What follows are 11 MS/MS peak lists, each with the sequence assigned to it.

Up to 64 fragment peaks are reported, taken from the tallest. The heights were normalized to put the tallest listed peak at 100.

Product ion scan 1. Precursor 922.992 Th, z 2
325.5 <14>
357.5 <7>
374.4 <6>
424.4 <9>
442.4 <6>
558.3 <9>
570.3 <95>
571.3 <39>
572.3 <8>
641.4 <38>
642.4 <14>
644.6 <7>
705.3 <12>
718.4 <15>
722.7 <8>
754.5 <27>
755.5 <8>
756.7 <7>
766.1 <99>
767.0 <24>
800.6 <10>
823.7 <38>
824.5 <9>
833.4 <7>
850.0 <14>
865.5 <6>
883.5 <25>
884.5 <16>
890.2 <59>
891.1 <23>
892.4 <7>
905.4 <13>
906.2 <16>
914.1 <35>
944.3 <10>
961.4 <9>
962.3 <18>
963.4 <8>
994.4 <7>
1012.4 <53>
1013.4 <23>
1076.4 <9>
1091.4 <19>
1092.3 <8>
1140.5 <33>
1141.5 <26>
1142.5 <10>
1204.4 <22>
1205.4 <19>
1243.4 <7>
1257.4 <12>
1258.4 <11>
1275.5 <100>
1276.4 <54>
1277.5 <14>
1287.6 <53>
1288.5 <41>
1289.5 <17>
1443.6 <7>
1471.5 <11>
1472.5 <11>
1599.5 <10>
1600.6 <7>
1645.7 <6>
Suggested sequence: AQDSGVFKEELAPVQVK
Match probability: 0.99
Elemental formula: C82H133N21O27
Interpreted peaks:
442.4 → y8 2+
558.3 → b6
570.3 → y5
571.3 → y5 isotope
641.4 → y6
642.4 → y6 isotope
644.6 → y11 2+
705.3 → b7
722.7 → y13 2+
754.5 → y7
755.5 → y7 isotope
766.1 → y14 2+
823.7 → y15 2+
833.4 → b8
850.0 → b16 2+
865.5 → y8-H2O
883.5 → y8
884.5 → y8 isotope
914.1 → precursor-H2O 2+
944.3 → b9-H2O
962.3 → b9
963.4 → b9 isotope
994.4 → y9-H2O
1012.4 → y9
1013.4 → y9 isotope
1091.4 → b10
1092.3 → b10 isotope
1140.5 → y10
1141.5 → y10 isotope
1204.4 → b11
1205.4 → b11 isotope
1257.4 → b12-H2O
1275.5 → b12
1276.4 → b12 isotope
1287.6 → y11
1288.5 → y11 isotope
1471.5 → b14
1472.5 → b14 isotope
1599.5 → b15
1600.6 → b15 isotope
1645.7 → y15

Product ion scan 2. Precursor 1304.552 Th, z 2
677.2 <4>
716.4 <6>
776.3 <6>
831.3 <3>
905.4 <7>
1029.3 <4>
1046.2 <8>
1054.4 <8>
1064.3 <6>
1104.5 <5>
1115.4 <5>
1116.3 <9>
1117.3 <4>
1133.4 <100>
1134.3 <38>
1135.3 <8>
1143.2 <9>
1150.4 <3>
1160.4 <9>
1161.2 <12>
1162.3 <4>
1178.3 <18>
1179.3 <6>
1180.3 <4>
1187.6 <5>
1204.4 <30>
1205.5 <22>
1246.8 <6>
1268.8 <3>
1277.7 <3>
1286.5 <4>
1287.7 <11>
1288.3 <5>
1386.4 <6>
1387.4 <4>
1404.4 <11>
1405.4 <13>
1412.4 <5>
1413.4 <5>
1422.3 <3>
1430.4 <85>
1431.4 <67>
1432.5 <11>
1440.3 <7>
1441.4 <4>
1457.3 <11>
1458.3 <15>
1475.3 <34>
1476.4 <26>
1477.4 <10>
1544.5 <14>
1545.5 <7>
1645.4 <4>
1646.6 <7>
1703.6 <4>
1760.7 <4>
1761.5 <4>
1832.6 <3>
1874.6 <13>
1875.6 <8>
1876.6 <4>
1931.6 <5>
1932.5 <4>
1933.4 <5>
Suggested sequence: DGEVTTMNDTNPEAPMEVDETANK
Match probability: 0.99
Elemental formula: C104H166N28O46S2
Interpreted peaks:
677.2 → y6
776.3 → y7
831.3 → b8-NH3
905.4 → y8
1046.2 → b10-H2O
1054.4 → y19 2+
1064.3 → b10
1104.5 → y20 2+
1115.4 → y10-H2O
1116.3 → y10-NH3
1117.3 → y10-NH3 isotope
1133.4 → y10
1134.3 → y10 isotope
1150.4 → a11
1160.4 → b11-H2O
1161.2 → b11-NH3
1162.3 → b11-NH3 isotope
1178.3 → b11
1179.3 → b11 isotope
1204.4 → y11
1205.5 → y11 isotope
1246.8 → y23 2+
1386.4 → b13-H2O
1404.4 → b13
1412.4 → y13-H2O
1413.4 → y13-NH3
1430.4 → y13
1431.4 → y13 isotope
1457.3 → b14-H2O
1458.3 → b14-NH3
1475.3 → b14
1476.4 → b14 isotope
1544.5 → y14
1545.5 → y14 isotope
1703.6 → b16
1760.7 → y16
1761.5 → y16 isotope
1832.6 → b17
1874.6 → y17
1875.6 → y17 isotope
1931.6 → b18
1932.5 → b18 isotope

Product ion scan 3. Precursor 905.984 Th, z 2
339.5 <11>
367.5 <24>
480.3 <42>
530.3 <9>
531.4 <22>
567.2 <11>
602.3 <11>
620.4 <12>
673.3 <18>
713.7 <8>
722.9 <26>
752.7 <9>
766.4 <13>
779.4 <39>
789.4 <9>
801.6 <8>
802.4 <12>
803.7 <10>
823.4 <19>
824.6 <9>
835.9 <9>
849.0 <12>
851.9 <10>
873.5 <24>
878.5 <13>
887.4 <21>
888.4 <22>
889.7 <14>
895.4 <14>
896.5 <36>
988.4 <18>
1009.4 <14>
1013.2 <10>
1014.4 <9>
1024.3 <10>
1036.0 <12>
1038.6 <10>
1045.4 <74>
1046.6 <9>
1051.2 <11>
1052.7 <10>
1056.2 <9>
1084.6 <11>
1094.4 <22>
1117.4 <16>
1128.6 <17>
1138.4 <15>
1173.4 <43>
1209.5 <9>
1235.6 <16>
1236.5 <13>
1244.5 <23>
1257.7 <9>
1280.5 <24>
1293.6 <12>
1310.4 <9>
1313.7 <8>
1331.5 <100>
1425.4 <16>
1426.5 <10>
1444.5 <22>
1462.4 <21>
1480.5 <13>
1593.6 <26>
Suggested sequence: [Gln->pyro-Glu]-QAAIISAQGDAEAASLLAK
Match probability: 0.99
Elemental formula: C78H131N21O28
Interpreted peaks:
480.3 → b5
531.4 → y5
567.2 → b6
602.3 → y6
620.4 → b7-H2O
673.3 → y7
722.9 → y15 2+
766.4 → b8
779.4 → y16 2+
802.4 → y8
823.4 → b9
824.6 → b9 isotope
873.5 → y9
896.5 → precursor-H2O 2+
988.4 → y10
1009.4 → b11
1045.4 → y11
1046.6 → y11 isotope
1138.4 → b12
1173.4 → y12
1209.5 → b13
1244.5 → y13
1280.5 → b14
1331.5 → y14
1444.5 → y15
1480.5 → b16
1593.6 → b17

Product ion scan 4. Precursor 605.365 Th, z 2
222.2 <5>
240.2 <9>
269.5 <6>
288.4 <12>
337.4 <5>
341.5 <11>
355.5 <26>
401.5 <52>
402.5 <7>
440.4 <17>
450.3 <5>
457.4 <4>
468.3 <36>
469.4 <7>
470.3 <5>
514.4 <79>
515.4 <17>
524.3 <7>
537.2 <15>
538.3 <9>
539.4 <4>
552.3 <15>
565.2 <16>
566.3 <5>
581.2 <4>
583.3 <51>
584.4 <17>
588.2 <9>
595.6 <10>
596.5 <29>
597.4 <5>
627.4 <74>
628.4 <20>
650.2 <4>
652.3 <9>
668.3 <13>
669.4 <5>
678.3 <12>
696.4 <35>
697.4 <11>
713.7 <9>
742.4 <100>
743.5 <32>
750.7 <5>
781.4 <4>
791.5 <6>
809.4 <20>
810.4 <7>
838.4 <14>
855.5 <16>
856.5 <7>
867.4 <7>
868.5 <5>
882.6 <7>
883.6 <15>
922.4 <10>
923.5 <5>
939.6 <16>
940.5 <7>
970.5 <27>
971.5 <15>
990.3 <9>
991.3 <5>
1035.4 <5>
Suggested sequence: [Gln->pyro-Glu]-QKDIDIIIIR
Match probability: 0.99
Elemental formula: C55H96N14O16
Interpreted peaks:
222.2 → b2-H2O
240.2 → b2
288.4 → y2
401.5 → y3
402.5 → y3 isotope
450.3 → b4-H2O
468.3 → b4
469.4 → b4 isotope
514.4 → y4
515.4 → y4 isotope
565.2 → b5-H2O
583.3 → b5
584.4 → b5 isotope
596.5 → precursor-H2O 2+
627.4 → y5
628.4 → y5 isotope
678.3 → b6-H2O
696.4 → b6
697.4 → b6 isotope
742.4 → y6
743.5 → y6 isotope
781.4 → a7
791.5 → b7-H2O
809.4 → b7
810.4 → b7 isotope
855.5 → y7
856.5 → y7 isotope
922.4 → b8
923.5 → b8 isotope
970.5 → y8
971.5 → y8 isotope
1035.4 → b9

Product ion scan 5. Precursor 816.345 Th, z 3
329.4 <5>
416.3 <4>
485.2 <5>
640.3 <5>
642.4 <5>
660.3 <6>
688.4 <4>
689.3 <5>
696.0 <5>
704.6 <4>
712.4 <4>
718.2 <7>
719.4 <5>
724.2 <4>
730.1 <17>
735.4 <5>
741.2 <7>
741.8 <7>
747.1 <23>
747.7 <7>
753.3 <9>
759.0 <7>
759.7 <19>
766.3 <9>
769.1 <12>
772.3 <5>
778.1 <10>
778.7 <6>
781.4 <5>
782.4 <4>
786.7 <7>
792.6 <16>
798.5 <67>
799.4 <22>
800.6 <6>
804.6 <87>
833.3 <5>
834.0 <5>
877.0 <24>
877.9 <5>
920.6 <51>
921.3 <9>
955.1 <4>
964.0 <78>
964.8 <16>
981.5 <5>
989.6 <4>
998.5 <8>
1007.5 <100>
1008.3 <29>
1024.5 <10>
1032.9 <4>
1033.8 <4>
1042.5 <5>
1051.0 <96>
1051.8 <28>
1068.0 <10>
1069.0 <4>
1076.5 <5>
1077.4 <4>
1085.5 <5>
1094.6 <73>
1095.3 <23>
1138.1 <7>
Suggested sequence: DGSSSSSSSEEQSSEEKGEEKEK
Match probability: 0.99
Elemental formula: C93H151N27O50
Interpreted peaks:
640.3 → y11 2+
704.6 → y12 2+
730.1 → y20 3+
769.1 → y13 2+
778.1 → y22 3+
833.3 → y14 2+
877.0 → y15 2+
920.6 → y16 2+
964.0 → y17 2+
998.5 → y18-H2O 2+
1007.5 → y18 2+
1051.0 → y19 2+
1094.6 → y20 2+
1138.1 → y21 2+

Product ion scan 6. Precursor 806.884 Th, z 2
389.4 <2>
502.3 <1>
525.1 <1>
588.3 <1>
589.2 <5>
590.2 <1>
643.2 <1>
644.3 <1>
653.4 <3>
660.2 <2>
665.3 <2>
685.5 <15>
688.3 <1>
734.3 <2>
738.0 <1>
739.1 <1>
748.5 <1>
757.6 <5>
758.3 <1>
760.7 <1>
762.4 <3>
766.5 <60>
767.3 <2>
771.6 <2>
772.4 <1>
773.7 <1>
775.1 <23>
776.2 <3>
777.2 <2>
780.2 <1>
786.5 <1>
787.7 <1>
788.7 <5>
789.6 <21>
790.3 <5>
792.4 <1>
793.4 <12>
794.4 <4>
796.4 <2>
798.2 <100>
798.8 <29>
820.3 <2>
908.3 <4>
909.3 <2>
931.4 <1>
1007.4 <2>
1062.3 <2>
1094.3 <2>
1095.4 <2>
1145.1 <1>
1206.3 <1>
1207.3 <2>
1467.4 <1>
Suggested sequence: QDTNM[Oxidation]VDQYLNKK
Match probability: 0.99
Elemental formula: C67H109N19O25S
Interpreted peaks:
589.2 → b5-NH3
590.2 → b5-NH3 isotope
685.5 → y11 2+
793.4 → y6
794.4 → y6 isotope
798.2 → precursor-H2O 2+
798.8 → precursor-NH3 2+
908.3 → y7
909.3 → y7 isotope
1007.4 → y8
1094.3 → b9-NH3

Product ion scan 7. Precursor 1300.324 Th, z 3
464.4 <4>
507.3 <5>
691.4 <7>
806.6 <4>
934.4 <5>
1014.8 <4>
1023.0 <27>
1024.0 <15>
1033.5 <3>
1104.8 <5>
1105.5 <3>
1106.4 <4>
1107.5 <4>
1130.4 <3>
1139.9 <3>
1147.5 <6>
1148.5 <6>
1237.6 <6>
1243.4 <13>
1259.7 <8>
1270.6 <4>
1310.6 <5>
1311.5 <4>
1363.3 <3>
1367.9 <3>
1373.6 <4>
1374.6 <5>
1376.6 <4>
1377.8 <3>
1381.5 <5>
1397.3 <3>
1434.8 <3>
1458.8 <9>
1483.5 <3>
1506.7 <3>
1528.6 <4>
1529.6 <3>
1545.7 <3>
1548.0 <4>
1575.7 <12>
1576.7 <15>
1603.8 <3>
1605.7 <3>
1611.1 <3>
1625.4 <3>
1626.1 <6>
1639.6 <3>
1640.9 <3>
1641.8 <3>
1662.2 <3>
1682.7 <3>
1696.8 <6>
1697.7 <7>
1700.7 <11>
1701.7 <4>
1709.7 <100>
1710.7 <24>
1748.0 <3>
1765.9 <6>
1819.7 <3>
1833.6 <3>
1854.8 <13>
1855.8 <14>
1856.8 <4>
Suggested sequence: TAPVIPAVPAKLEFADAYPQYQFAYNVQDAITGDSK
Match probability: 0.99
Elemental formula: C180H268N42O55
Interpreted peaks:
507.3 → y5
691.4 → y7
934.4 → y9
1023.0 → y18 2+
1033.5 → y10
1104.8 → y19 2+
1147.5 → y11
1148.5 → y11 isotope
1243.4 → y34 3+
1310.6 → y12
1311.5 → y12 isotope
1376.6 → b25 2+
1434.8 → b14
1528.6 → y14
1529.6 → y14 isotope
1575.7 → y28 2+
1603.8 → b16-NH3
1625.4 → y29 2+
1696.8 → b31 2+
1700.7 → y31-H2O 2+ or y31-NH3 2+
1709.7 → y31 2+
1765.9 → y32 2+
1819.7 → y16
1833.6 → b34 2+
1854.8 → b18
1855.8 → b18 isotope

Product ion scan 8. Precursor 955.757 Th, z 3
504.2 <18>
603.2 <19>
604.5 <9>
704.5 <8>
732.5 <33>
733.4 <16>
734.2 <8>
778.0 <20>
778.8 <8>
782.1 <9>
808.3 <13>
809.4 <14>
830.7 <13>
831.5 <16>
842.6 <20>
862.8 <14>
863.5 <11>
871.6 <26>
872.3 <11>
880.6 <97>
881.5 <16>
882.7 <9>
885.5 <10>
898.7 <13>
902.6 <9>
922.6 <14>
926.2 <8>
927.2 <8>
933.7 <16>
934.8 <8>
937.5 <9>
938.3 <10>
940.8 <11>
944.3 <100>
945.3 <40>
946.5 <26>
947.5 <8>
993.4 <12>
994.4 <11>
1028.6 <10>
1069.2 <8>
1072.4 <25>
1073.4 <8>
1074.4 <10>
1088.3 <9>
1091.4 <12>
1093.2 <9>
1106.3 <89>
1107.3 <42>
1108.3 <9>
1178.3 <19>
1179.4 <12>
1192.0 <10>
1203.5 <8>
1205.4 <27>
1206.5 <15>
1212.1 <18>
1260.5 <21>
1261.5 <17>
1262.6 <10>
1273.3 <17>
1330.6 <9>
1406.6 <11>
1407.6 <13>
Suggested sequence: TC[Methylthio]DIKDPSQNINWVVPEGGGGPAYNGM
Match probability: 0.90
Elemental formula: C122H185N33O41S3
Interpreted peaks:
830.7 → b14 2+
880.6 → b15 2+
993.4 → b17 2+
1088.3 → y12-H2O
1106.3 → y12
1107.3 → y12 isotope
1205.4 → y13
1206.5 → y13 isotope
1273.3 → b24 2+

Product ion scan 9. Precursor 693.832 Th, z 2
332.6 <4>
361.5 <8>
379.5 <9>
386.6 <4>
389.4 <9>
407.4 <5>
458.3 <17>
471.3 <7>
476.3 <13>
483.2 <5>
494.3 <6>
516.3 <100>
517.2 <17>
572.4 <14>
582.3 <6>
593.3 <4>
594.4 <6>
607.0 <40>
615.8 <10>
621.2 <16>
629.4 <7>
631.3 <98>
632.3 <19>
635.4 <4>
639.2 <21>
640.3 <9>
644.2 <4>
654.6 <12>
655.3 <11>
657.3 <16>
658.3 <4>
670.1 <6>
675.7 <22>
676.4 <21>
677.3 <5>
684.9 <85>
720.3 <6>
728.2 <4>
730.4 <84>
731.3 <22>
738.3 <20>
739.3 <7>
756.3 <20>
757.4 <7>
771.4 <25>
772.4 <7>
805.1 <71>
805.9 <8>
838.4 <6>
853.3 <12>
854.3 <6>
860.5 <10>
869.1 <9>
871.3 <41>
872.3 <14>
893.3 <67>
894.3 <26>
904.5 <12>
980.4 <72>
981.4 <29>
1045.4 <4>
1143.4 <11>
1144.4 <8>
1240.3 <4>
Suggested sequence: VGSYSYVDPSGQK
Match probability: 0.99
Elemental formula: C61H91N15O22
Interpreted peaks:
476.3 → b5-H2O
494.3 → b5
516.3 → y5
517.2 → y5 isotope
572.4 → y10 2+
607.0 → y11-H2O 2+
615.8 → y11 2+
631.3 → y6
632.3 → y6 isotope
635.4 → y12-H2O 2+
639.2 → b6-H2O
640.3 → b6-H2O isotope
644.2 → y12 2+
657.3 → b6
658.3 → b6 isotope
684.9 → precursor-H2O 2+
730.4 → y7
731.3 → y7 isotope
738.3 → b7-H2O
756.3 → b7
757.4 → b7 isotope
853.3 → b8-H2O
871.3 → b8
872.3 → b8 isotope
893.3 → y8
894.3 → y8 isotope
980.4 → y9
981.4 → y9 isotope
1143.4 → y10
1144.4 → y10 isotope

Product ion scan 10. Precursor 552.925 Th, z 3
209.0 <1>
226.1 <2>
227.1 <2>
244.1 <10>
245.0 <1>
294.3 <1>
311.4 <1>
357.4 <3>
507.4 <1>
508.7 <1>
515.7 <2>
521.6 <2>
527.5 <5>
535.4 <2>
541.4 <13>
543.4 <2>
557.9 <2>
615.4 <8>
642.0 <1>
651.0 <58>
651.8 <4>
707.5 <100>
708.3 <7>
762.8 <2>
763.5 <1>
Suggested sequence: DQIADTTSEYEKEK
Match probability: 0.90
Elemental formula: C69H109N17O30
Interpreted peaks:
226.1 → b2-H2O
227.1 → b2-NH3
244.1 → b2
357.4 → b3
615.4 → y10 2+
651.0 → y11 2+
707.5 → y12 2+

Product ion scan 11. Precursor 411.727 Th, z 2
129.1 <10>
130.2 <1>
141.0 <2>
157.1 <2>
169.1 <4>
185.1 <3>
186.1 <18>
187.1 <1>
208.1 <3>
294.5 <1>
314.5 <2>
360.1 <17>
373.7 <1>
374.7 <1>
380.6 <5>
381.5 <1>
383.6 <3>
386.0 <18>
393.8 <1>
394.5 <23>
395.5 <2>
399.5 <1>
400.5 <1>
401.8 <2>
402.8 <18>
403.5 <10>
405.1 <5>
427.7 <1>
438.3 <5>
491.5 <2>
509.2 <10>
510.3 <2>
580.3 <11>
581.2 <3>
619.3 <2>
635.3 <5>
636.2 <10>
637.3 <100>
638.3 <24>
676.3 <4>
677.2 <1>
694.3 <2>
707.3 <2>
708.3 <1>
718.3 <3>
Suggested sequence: GKGAAGSFK
Match probability: 0.99
Elemental formula: C36H59N11O11
Interpreted peaks:
129.1 → y1-H2O
169.1 → b2-NH3
186.1 → b2
402.8 → precursor-H2O 2+
403.5 → precursor-NH3 2+
509.2 → y5
510.3 → y5 isotope
580.3 → y6
581.2 → y6 isotope
637.3 → y7
638.3 → y7 isotope
676.3 → b8
677.2 → b8 isotope

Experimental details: The sample comes from Bemisia tabaci. Conditions of this sample: material: whole adult insects; medium: cotton seedlings. Proteolysis was carried out with trypsin. The mass spectrometer was LTQ Orbitrap Velos. Expect fragment mass errors of up to 0.5 m/z.